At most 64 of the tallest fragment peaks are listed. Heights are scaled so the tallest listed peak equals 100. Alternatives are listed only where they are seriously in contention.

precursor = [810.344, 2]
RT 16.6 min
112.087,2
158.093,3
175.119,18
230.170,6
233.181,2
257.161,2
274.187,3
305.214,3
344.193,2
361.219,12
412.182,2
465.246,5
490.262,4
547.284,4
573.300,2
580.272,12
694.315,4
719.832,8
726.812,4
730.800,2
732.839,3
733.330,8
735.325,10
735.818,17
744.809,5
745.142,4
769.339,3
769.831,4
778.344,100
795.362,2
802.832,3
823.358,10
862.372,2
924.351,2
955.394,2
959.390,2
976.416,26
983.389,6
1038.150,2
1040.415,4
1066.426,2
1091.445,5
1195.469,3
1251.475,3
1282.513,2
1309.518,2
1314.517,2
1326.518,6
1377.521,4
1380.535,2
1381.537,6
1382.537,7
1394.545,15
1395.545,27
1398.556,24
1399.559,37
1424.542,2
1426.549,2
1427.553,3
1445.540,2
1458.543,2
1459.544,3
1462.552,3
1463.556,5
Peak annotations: 175.119 (y1); 274.187 (y2); 361.219 (y3); 490.262 (y4); 1040.415 (y8); 465.246 (b1); 580.272 (b2); 694.315 (b3); 823.358 (b4); 983.389 (b5); 158.093 (y1-NH3); 257.161 (y2-NH3); 344.193 (y3-NH3); 573.300 (y5-CH4SO); 733.330 (y6-CH4SO); 862.372 (y7-CH4SO); 976.416 (y8-CH4SO); 1091.445 (y9-CH4SO); 1066.426 (b6-CH4SO); 1195.469 (b7-CH4SO); 1427.553 (b9-H2O); 795.362 (a4); 955.394 (a5); 778.344 (p-CH4SO++); 112.087 (imm R-NH3); 305.214 (whole tag)
Match: [TMTpro]-C[Carbamidomethyl]DNEC[Carbamidomethyl]M[Oxidation]ESVR 99%
Modified residues: a TMTpro tag on the N-terminus, carbamidomethylation on C1, carbamidomethylation on C5 and oxidation on M6 | Molecular formula: C55[13C]7H103N17[15N]2O25S3 | Matched intensity: 51% | Bond coverage: 9 of 9 | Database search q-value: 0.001 | Protein's organism: Influenza A

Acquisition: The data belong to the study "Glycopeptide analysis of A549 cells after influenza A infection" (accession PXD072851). The sample was digested using trypsin. Peptide fragmentation: HCD.